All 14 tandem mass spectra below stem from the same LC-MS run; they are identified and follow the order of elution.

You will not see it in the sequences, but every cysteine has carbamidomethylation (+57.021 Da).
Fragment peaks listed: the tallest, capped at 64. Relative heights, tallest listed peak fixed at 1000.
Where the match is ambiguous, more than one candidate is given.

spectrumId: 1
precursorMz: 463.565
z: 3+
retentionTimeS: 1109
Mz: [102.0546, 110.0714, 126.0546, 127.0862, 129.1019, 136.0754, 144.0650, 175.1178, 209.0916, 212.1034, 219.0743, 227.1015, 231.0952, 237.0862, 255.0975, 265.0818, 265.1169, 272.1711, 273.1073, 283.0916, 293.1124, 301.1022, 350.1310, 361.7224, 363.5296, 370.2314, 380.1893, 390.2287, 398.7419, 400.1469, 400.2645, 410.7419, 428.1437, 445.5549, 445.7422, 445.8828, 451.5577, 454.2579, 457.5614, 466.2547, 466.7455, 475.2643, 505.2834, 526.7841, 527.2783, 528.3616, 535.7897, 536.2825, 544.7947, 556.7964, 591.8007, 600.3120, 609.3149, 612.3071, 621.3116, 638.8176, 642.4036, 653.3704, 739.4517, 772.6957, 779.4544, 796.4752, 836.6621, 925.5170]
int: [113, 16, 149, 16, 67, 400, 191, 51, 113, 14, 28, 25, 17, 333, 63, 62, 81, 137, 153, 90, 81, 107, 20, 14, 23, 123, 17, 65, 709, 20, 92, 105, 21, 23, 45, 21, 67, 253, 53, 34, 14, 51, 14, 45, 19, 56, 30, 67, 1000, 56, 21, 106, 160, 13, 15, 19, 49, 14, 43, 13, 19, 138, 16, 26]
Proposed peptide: [Acetyl]-EEYEGPNKKPR - 99%
Interpreted peaks: 544.7947 is y9 2+, 398.7419 is y7 2+, 136.0754 is imm. Y, 454.2579 is y8-H2O 2+, 144.0650 is a1, 609.3149 is y10 2+, 273.1073 is a2, 796.4752 is y7, 272.1711 is y2, 370.2314 is y6 2+, 102.0546 is imm. E, 301.1022 is b2, 600.3120 is y10-H2O 2+, 400.2645 is y3, 283.0916 is b2-H2O, 265.1169 is internal-EY-CO, 293.1124 is internal-EY, 536.2825 is y9-NH3 2+, 390.2287 is y7-NH3 2+, 528.3616 is y4, 457.5614 is precursor-H2O 3+, 175.1178 is y1, 642.4036 is y5, 739.4517 is y6, 535.7897 is y9-H2O 2+, 925.5170 is y8, 363.5296 is y9 3+, 350.1310 is internal-YEG, 779.4544 is y7-NH3, 361.7224 is y6-NH3 2+, 212.1034 is internal-PN

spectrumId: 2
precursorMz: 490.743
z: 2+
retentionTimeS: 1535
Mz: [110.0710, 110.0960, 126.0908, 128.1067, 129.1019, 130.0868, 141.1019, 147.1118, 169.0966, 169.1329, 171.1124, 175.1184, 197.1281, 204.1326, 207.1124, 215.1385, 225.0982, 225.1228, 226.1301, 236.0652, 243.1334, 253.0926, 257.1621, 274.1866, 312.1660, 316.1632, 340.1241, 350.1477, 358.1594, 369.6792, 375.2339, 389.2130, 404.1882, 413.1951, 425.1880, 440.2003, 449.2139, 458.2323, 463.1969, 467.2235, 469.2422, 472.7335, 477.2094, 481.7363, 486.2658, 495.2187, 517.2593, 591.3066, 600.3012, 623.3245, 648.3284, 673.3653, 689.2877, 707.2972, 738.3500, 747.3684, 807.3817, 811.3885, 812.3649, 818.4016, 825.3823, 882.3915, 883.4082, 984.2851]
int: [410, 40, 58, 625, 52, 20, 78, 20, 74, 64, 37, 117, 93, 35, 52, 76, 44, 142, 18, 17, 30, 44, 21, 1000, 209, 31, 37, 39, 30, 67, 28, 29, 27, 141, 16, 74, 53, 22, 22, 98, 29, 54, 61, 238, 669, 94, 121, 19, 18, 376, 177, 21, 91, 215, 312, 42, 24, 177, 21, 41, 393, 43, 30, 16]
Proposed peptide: [Acetyl]-LSDHPDVR - 99%
Interpreted peaks: 274.1866 is y2, 486.2658 is y4, 128.1067 is a1, 110.0710 is imm. H, 825.3823 is y7, 623.3245 is y5, 738.3500 is y6, 481.7363 is precursor-H2O 2+, 707.2972 is b6, 312.1660 is y5 2+, 225.1228 is b2-H2O, 413.1951 is y7 2+, 175.1184 is y1, 467.2235 is a4, 495.2187 is b4, 689.2877 is b6-H2O, 215.1385 is a2, 369.6792 is y6 2+, 477.2094 is b4-H2O, 449.2139 is internal-HPDV, 225.0982 is internal-DH-CO, 253.0926 is internal-DH, 350.1477 is internal-DHP, 340.1241 is internal-SDH, 358.1594 is b3, 243.1334 is b2, 389.2130 is y3, 469.2422 is y4-NH3, 404.1882 is y7-H2O 2+, 257.1621 is y2-NH3

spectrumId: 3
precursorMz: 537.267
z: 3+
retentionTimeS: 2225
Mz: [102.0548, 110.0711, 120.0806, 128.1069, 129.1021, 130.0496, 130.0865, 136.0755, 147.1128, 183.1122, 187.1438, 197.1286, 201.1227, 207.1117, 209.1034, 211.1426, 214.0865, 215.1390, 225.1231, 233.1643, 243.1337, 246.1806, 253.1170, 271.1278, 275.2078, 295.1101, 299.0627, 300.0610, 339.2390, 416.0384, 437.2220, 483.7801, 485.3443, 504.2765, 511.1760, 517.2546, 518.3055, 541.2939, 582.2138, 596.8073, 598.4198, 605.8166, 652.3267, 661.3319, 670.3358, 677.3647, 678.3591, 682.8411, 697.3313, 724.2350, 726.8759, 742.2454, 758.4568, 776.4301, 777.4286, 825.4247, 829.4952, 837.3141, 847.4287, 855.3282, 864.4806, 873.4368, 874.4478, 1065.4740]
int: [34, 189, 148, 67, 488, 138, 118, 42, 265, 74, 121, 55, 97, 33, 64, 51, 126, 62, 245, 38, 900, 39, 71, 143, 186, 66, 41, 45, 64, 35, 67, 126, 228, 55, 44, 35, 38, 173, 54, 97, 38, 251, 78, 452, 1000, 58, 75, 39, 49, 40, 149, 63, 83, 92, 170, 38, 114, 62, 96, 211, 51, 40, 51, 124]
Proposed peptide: [Acetyl]-DLEEDHACIPIKK - 99%
Interpreted peaks: 670.3358 is y11 2+, 243.1337 is a2, 129.1021 is y1-H2O, 661.3319 is y11-H2O 2+, 147.1128 is y1, 605.8166 is y10 2+, 485.3443 is y4, 110.0711 is imm. H, 275.2078 is y2, 541.2939 is y9 2+, 726.8759 is y12 2+, 271.1278 is b2, 130.0496 is a1, 483.7801 is y8 2+, 130.0865 is y1-NH3, 829.4952 is y7, 596.8073 is y10-H2O 2+, 758.4568 is y6, 253.1170 is b2-H2O, 209.1034 is internal-HA, 339.2390 is internal-PIK, 211.1426 is internal-IP, 511.1760 is internal-EEDH, 102.0548 is imm. E

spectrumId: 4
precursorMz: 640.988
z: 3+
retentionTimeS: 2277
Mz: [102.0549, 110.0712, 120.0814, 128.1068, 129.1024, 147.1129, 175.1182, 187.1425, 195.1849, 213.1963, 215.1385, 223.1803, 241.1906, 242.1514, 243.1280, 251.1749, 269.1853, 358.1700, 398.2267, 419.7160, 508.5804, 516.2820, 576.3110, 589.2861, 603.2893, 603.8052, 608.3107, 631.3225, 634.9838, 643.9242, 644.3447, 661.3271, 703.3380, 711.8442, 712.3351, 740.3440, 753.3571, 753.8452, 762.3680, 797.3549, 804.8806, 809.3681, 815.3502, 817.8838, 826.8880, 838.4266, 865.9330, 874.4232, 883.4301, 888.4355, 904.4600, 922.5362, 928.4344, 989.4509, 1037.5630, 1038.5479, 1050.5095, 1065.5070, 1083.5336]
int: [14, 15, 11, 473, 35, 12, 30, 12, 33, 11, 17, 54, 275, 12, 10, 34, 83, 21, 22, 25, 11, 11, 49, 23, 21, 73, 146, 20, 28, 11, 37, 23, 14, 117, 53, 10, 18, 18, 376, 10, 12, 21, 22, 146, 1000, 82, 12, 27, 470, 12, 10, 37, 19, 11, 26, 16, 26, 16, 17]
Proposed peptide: [Acetyl]-LLETTDRPDGHQNNLR - 99%
Interpreted peaks: 826.8880 is y14 2+, 128.1068 is a1, 883.4301 is y15 2+, 762.3680 is y13 2+, 241.1906 is a2, 817.8838 is y14-H2O 2+, 711.8442 is y12 2+, 269.1853 is b2, 838.4266 is y7, 603.8052 is y10 2+, 644.3447 is y5, 251.1749 is b2-H2O, 175.1182 is y1, 634.9838 is precursor-H2O 3+, 874.4232 is y15-H2O 2+, 1050.5095 is y9, 419.7160 is y7 2+, 589.2861 is y15 3+, 661.3271 is y11 2+, 398.2267 is b3, 753.3571 is y13-H2O 2+, 1083.5336 is b9, 110.0712 is imm. H, 102.0549 is imm. E, 703.3380 is b12 2+, 516.2820 is y4, 508.5804 is y13 3+

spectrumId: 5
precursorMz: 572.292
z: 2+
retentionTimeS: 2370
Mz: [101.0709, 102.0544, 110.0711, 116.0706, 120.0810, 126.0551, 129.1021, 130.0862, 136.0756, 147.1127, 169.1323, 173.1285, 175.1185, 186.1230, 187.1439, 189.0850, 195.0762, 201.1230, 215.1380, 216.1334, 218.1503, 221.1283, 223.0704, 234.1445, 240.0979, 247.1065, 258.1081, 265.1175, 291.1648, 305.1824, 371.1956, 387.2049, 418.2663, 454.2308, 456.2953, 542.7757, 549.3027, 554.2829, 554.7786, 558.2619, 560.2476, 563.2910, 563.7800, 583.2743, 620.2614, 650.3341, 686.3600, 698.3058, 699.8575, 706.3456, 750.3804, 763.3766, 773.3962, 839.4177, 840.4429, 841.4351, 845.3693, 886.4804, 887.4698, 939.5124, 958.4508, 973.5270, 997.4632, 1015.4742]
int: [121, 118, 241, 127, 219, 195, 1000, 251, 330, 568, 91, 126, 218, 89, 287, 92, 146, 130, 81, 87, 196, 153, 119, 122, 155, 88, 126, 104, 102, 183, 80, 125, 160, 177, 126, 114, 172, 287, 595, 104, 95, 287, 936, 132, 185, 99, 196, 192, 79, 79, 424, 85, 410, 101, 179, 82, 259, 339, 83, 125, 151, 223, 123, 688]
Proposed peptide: [Acetyl]-QSLSHMLSAK - 99%
Interpreted peaks: 129.1021 is y1-H2O, 563.7800 is precursor-NH3 2+, 147.1127 is y1, 773.3962 is y7, 886.4804 is y8, 563.2910 is precursor-H2O 2+, 130.0862 is y1-NH3, 110.0711 is imm. H, 973.5270 is y9, 218.1503 is y2, 686.3600 is y6, 305.1824 is y3, 549.3027 is y5, 418.2663 is y4, 240.0979 is b2-H2O, 201.1230 is y2-NH3, 258.1081 is b2, 387.2049 is y7 2+, 997.4632 is b9, 101.0709 is imm. Q, 839.4177 is b7, 371.1956 is b3

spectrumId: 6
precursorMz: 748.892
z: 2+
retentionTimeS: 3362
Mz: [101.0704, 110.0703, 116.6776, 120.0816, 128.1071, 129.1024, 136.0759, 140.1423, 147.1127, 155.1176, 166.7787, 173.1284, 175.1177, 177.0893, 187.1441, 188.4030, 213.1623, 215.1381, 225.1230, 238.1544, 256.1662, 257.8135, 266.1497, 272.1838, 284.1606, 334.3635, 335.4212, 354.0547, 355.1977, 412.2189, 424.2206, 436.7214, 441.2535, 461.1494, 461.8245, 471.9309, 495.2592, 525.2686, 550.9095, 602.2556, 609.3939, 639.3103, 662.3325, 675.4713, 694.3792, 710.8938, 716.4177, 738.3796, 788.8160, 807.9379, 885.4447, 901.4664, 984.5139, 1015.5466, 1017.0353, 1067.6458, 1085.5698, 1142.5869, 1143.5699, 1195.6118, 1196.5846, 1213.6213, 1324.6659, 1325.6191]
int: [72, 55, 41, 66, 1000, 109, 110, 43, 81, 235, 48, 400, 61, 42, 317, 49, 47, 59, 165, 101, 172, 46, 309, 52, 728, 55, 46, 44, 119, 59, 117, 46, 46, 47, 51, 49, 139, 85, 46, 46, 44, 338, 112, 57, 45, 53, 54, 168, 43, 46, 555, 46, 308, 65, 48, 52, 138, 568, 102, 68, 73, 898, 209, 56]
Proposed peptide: [Acetyl]-LQAGTVFVNTYNK - 99%
Interpreted peaks: 128.1071 is a1, 1213.6213 is y11, 284.1606 is b2, 1142.5869 is y10, 885.4447 is y7, 639.3103 is y5, 266.1497 is b2-H2O, 984.5139 is y8, 1324.6659 is y12-NH3, 256.1662 is a2, 738.3796 is y6, 495.2592 is b5-H2O, 1085.5698 is y9, 355.1977 is b3, 424.2206 is y3, 662.3325 is y12-H2O 2+, 136.0759 is imm. Y, 129.1024 is y1-H2O, 525.2686 is y4, 147.1127 is y1, 1196.5846 is y11-NH3, 101.0704 is imm. Q, 1195.6118 is y11-H2O, 120.0816 is imm. F, 412.2189 is b4

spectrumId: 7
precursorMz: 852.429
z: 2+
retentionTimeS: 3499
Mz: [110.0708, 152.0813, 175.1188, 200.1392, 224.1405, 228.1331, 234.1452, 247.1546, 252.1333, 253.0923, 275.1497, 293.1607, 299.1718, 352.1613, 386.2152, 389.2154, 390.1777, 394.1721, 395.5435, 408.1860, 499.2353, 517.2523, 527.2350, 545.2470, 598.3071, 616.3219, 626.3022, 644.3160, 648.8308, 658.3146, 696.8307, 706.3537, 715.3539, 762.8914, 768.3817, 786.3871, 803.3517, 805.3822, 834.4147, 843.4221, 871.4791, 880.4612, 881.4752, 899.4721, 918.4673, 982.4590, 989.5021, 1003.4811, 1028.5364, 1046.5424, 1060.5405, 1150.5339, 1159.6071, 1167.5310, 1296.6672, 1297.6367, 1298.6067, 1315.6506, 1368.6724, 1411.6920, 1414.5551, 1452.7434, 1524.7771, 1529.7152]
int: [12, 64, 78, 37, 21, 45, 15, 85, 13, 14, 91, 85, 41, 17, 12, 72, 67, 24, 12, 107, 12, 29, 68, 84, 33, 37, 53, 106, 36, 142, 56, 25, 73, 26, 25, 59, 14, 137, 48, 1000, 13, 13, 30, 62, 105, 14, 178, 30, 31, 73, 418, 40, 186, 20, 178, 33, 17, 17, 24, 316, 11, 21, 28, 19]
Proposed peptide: [Acetyl]-HLDHVAALFPGDVDR - 99%
Interpreted peaks: 843.4221 is precursor-H2O 2+, 1060.5405 is y10, 1411.6920 is y13, 1159.6071 is y11, 1296.6672 is y12, 989.5021 is y9, 658.3146 is y6, 805.3822 is y7, 408.1860 is b3, 644.3160 is b5, 918.4673 is y8, 275.1497 is b2-H2O, 293.1607 is b2, 545.2470 is b4, 175.1188 is y1, 1046.5424 is b9, 715.3539 is b6, 389.2154 is y3, 527.2350 is b4-H2O, 390.1777 is b3-H2O, 152.0813 is a1, 899.4721 is b8, 786.3871 is b7, 626.3022 is b5-H2O, 616.3219 is a5, 648.8308 is y12 2+, 1297.6367 is b12-H2O, 1028.5364 is b9-H2O, 517.2523 is a4, 1524.7771 is y14, 762.8914 is y14 2+, 768.3817 is b7-H2O, 706.3537 is y13 2+, 352.1613 is internal-DHV, 1315.6506 is b12, 253.0923 is internal-DH, 871.4791 is a8, 110.0708 is imm. H

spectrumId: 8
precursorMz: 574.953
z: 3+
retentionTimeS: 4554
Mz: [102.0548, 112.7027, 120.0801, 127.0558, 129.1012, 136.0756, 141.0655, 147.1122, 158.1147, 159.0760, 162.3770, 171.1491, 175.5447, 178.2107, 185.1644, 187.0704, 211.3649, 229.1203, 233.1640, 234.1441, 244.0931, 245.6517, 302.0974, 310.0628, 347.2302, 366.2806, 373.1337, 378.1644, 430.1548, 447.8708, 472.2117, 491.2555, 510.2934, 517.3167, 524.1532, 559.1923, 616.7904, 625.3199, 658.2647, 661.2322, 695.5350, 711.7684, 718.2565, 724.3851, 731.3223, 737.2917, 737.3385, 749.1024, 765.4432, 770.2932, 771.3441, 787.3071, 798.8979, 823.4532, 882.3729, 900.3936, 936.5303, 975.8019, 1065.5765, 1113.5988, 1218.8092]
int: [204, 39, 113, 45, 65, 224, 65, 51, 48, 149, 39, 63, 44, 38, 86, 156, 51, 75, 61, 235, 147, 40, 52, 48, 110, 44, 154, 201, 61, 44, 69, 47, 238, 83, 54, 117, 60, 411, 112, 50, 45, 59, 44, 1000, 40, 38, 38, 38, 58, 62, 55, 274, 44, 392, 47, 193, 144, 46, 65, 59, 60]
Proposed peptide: GEDQEVELVVDYISK - 99%
Interpreted peaks: 724.3851 is y6, 625.3199 is y5, 823.4532 is y7, 787.3071 is b7, 510.2934 is y4, 234.1441 is y2, 136.0756 is imm. Y, 102.0548 is imm. E, 378.1644 is internal-VDY, 900.3936 is b8, 187.0704 is b2, 373.1337 is internal-EDQ, 159.0760 is a2, 244.0931 is internal-DQ, 936.5303 is y8, 559.1923 is b5, 658.2647 is b6, 347.2302 is y3, 1065.5765 is y9, 129.1012 is y1-H2O, 430.1548 is b4, 302.0974 is b3, 147.1122 is y1, 882.3729 is b8-H2O

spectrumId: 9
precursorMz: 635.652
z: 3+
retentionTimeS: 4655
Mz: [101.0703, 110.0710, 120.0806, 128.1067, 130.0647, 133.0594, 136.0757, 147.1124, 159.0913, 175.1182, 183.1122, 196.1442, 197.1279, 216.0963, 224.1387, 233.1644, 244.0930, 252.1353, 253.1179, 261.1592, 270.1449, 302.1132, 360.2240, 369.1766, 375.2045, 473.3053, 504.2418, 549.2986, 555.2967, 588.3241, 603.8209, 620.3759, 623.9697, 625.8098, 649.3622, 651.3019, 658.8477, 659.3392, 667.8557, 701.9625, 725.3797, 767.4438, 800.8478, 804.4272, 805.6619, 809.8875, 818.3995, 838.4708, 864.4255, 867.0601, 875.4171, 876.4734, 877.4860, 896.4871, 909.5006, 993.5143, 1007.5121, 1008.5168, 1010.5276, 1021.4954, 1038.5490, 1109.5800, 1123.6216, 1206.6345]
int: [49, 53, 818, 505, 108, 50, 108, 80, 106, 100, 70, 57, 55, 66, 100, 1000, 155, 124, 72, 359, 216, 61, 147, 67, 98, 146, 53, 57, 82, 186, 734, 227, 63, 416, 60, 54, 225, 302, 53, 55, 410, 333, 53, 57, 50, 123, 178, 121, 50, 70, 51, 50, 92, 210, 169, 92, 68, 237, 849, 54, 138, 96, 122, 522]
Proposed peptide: [Acetyl]-INWDQPAEAIHNWIR - 99%
Interpreted peaks: 603.8209 is y10 2+, 1206.6345 is y10, 128.1067 is a1, 725.3797 is y5, 659.3392 is y11-NH3 2+, 658.8477 is y11-H2O 2+, 270.1449 is b2, 588.3241 is y4, 818.3995 is y13 2+, 909.5006 is y7, 244.0930 is internal-DQ, 1038.5490 is y8, 252.1353 is b2-H2O, 809.8875 is y13-NH3 2+, 838.4708 is y6, 159.0913 is imm. W, 175.1182 is y1, 1109.5800 is y9, 555.2967 is y9 2+, 253.1179 is b2-NH3, 369.1766 is internal-PAEA, 216.0963 is internal-DQ-CO, 302.1132 is internal-WD, 667.8557 is y11 2+, 800.8478 is b13-NH3 2+, 110.0710 is imm. H, 875.4171 is y14 2+, 101.0703 is imm. Q

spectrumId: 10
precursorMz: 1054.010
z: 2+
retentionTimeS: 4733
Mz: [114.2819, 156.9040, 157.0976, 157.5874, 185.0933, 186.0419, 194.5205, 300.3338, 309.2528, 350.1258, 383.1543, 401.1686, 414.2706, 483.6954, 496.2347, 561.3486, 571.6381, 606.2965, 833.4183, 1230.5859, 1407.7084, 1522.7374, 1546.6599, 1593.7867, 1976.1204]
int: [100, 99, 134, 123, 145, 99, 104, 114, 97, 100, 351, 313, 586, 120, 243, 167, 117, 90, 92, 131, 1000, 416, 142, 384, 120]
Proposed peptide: [Acetyl]-AAESLADPTEYENLFPGLK - 90%
Interpreted peaks: 1407.7084 is y12, 414.2706 is y4, 1522.7374 is y13, 1593.7867 is y14, 383.1543 is b4-H2O, 401.1686 is b4, 496.2347 is b5-H2O, 561.3486 is y5, 185.0933 is b2, 1546.6599 is b14, 157.0976 is a2

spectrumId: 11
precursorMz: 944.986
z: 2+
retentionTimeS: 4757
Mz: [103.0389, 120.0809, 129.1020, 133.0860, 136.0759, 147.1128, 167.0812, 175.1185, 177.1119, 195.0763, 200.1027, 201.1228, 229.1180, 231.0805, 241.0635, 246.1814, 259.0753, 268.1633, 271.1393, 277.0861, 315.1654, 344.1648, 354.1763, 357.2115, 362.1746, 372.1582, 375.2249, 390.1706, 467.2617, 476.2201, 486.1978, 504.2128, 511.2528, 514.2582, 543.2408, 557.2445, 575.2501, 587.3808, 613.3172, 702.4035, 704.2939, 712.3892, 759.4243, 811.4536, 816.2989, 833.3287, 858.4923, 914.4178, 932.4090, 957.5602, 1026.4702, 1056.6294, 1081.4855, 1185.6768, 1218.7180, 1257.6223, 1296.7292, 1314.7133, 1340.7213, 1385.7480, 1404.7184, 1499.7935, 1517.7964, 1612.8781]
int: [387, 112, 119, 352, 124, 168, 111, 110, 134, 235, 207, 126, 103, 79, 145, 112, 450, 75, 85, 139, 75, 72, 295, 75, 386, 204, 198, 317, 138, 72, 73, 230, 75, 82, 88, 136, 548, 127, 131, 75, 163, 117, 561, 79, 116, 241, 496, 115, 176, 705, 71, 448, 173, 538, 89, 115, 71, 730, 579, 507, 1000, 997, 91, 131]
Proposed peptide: [Acetyl]-M[Oxidation]SINAEEVVVGDLVEVK - 99%
Interpreted peaks: 1499.7935 is y14, 1314.7133 is y12, 957.5602 is y9, 759.4243 is y7, 575.2501 is b5, 1185.6768 is y11, 1385.7480 is y13, 858.4923 is y8, 259.0753 is b2-H2O, 1056.6294 is y10, 362.1746 is a3, 390.1706 is b3, 833.3287 is b7, 504.2128 is b4, 372.1582 is b3-H2O, 375.2249 is y3, 932.4090 is b8, 147.1128 is y1, 704.2939 is b6, 277.0861 is b2, 557.2445 is b5-H2O, 1612.8781 is y15, 587.3808 is y5, 201.1228 is internal-SI, 129.1020 is y1-H2O, 816.2989 is b7-NH3, 246.1814 is y2, 229.1180 is internal-EV, 315.1654 is internal-SIN, 702.4035 is y6, 511.2528 is b5-CH4SO, 357.2115 is y3-H2O, 486.1978 is b4-H2O, 476.2201 is a4

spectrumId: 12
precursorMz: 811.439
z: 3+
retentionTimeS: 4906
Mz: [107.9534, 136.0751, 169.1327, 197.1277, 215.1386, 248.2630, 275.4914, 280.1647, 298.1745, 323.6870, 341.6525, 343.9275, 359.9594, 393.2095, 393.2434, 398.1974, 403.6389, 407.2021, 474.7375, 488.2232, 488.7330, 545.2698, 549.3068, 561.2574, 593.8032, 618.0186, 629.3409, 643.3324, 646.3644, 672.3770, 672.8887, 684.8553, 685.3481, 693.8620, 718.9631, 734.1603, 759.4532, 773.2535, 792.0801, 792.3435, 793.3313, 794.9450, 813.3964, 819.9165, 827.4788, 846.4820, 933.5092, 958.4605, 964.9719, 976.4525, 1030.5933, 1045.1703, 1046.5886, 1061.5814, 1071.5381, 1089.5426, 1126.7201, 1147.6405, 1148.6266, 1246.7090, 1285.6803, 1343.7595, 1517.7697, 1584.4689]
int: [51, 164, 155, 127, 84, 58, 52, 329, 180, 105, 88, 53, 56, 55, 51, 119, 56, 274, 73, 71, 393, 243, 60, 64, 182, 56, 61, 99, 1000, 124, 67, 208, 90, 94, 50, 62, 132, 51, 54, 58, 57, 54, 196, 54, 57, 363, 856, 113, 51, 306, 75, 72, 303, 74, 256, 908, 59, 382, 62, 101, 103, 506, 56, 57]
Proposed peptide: [Acetyl]-HHGPQTLYLPVTLSSIPVFQR - 99%
Interpreted peaks: 646.3644 is y5, 1089.5426 is b9, 933.5092 is y8, 1343.7595 is y12, 488.7330 is b8 2+, 1147.6405 is y10, 846.4820 is y7, 280.1647 is internal-PVT-H2O, 976.4525 is b8, 1046.5886 is y9, 407.2021 is b7 2+, 1071.5381 is b9-H2O, 545.2698 is b9 2+, 684.8553 is b12-H2O 2+, 813.3964 is b7, 593.8032 is b10 2+, 298.1745 is internal-PVT, 136.0751 is imm. Y, 169.1327 is internal-PV-CO, 759.4532 is y6, 197.1277 is internal-PV, 672.3770 is y12 2+, 398.1974 is b7-H2O 2+, 958.4605 is b8-H2O, 323.6870 is y5 2+, 1285.6803 is b11, 1246.7090 is y11, 643.3324 is b11 2+, 693.8620 is b12 2+, 685.3481 is b12-NH3 2+, 341.6525 is b6-H2O 2+, 215.1386 is internal-TL, 629.3409 is y5-NH3, 549.3068 is y4

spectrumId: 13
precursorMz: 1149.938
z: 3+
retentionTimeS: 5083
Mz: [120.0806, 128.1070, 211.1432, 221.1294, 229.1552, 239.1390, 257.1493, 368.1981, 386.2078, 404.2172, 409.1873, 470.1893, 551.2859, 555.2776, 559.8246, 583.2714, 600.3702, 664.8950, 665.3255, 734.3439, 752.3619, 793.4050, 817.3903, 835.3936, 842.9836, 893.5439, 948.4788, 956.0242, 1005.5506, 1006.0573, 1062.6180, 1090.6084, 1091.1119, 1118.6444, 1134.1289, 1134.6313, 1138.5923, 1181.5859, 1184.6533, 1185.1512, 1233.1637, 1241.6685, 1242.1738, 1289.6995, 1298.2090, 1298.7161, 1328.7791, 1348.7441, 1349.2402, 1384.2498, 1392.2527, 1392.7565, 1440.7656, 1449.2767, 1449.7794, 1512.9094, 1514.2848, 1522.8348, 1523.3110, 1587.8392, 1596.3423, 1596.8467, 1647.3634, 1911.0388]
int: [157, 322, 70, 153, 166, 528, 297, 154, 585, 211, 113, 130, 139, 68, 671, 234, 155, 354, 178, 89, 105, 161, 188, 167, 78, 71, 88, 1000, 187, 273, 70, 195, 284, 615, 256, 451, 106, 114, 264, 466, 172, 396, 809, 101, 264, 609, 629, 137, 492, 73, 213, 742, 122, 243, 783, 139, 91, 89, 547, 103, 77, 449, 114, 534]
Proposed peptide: [Acetyl]-LTFFNSTLNTSGLVPEGDALPIPGAHRPGVVTK - 90%
Interpreted peaks: 956.0242 is y19 2+, 1242.1738 is y25 2+ iso1, 1449.7794 is y29 2+ iso1, 559.8246 is y11 2+, 1328.7791 is y13, 1118.6444 is y11, 1298.7161 is y26 2+ iso1, 386.2078 is b3-H2O, 1911.0388 is y19, 239.1390 is b2-H2O, 1185.1512 is y24 2+ iso1, 1134.6313 is y23 2+ iso1, 1241.6685 is y25 2+, 664.8950 is y13 2+, 128.1070 is a1, 257.1493 is b2, 1091.1119 is y22 2+ iso1, 1006.0573 is y20 2+ iso1, 1184.6533 is y24 2+, 1298.2090 is y26 2+, 1134.1289 is y23 2+, 1449.2767 is y29 2+, 583.2714 is internal-PEGDAL, 1392.2527 is y28 2+, 404.2172 is b3, 1090.6084 is y22 2+, 1005.5506 is y20 2+, 665.3255 is b5, 1233.1637 is y25-NH3 2+, 835.3936 is b7-H2O, 229.1552 is a2, 120.0806 is imm. F, 600.3702 is y6, 551.2859 is b4, 1512.9094 is y15, 1348.7441 is y27 2+, 470.1893 is internal-PEGDA, 1440.7656 is y29-NH3 2+, 1181.5859 is b10, 409.1873 is internal-FFN, 752.3619 is b6, 1587.8392 is y31-NH3 2+, 1289.6995 is y26-NH3 2+, 1514.2848 is y30-NH3 2+, 734.3439 is b6-H2O, 948.4788 is b8-H2O, 842.9836 is y17 2+, 1596.3423 is y31 2+, 211.1432 is internal-LP

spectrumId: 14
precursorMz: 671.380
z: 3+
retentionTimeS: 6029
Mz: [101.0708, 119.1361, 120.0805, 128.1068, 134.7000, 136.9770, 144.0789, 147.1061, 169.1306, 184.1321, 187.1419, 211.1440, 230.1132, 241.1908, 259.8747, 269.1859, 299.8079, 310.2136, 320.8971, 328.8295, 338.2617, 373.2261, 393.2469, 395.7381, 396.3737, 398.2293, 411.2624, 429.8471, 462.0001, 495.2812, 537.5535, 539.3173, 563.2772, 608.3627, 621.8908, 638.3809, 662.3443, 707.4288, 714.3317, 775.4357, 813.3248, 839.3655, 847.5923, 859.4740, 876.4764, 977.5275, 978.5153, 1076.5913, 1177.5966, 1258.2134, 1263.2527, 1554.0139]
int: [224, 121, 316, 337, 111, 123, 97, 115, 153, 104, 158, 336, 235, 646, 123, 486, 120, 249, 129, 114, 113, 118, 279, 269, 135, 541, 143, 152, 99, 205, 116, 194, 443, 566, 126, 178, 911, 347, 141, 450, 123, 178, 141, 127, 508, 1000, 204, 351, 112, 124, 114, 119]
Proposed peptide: [Acetyl]-LLEPLVTQVTTLVNTSNK - 99%
Interpreted peaks: 977.5275 is y9, 662.3443 is y6, 241.1908 is a2, 608.3627 is b5, 398.2293 is b3, 876.4764 is y8, 269.1859 is b2, 775.4357 is y7, 563.2772 is y5, 1076.5913 is y10, 707.4288 is b6, 128.1068 is a1, 211.1440 is internal-PL, 310.2136 is internal-PLV, 230.1132 is internal-TQ, 101.0708 is imm. Q, 495.2812 is b4, 539.3173 is internal-PLVTQ, 411.2624 is internal-PLVT

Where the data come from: Origin (species): Homo sapiens. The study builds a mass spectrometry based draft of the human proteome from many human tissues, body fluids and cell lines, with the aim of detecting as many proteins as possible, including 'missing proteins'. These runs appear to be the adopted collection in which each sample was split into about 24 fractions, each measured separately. The digesting enzyme was trypsin. Fragmentation | HCD.